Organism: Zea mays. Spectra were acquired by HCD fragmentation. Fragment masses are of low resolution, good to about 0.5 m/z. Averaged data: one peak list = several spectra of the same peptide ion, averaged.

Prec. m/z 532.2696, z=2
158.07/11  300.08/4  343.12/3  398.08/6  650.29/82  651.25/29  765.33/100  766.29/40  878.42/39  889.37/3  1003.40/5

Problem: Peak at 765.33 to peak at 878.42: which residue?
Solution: Subtraction gives 113.09, which matches the residue mass of leucine or isoleucine (L/I) (113.08).

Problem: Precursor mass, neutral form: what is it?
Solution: (m/z − 1.00728) × 2 = 1062.525 Da.

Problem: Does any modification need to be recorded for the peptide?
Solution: No, none to report.

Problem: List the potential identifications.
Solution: ANIDAFWAR, near certain, 99%

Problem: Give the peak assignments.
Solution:
158.07  a2 or y1-NH3
650.29  y5
651.25  y5 iso1
765.33  y6
766.29  y6 iso1
878.42  y7
889.37  b8